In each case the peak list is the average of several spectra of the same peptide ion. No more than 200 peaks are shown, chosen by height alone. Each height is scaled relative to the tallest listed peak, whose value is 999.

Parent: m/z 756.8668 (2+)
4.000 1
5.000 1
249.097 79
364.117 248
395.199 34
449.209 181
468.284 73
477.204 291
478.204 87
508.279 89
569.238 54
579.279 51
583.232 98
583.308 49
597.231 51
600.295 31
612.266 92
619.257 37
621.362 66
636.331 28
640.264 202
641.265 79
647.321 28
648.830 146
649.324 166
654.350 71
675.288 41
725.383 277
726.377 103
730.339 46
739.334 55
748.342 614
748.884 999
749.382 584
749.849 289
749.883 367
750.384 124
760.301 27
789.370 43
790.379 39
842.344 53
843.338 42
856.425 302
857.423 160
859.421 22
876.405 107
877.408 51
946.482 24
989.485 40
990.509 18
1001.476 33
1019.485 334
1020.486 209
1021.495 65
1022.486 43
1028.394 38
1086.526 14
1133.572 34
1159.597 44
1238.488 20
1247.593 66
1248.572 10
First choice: QHDIYMAADHAIK, probability 0.99
Mods: none; Formula: C66H101N19O20S; Calculated monoisotopic mass: 1511.7191 Da; Order taken from the database: Q1-H2, D3-I4, H10-K13
Assigned peaks:
ion	m/z
b2-NH3	249.10
b3-NH3	364.12
y4	468.28
b4-NH3	477.20
b4-NH3 isotope	478.20
b10-NH3++	583.23
y5	583.31
y6-H2O	636.33
b5-NH3	640.26
b5-NH3 isotope	641.27
y6	654.35
b12-NH3++	675.29
y7	725.38
y7 isotope	726.38
prec-NH3++	748.34
b7-NH3	842.34
b7-NH3 isotope	843.34
y8	856.43
y8 isotope	857.42
y9-H2O	1001.48
y9	1019.49
y9 isotope	1020.49
y9 2nd isotope	1021.50
y9 3rd isotope	1022.49
b9-NH3	1028.39
y11	1247.59

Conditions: Sample origin: Zea mays. The technique used to fragment the peptides was CID.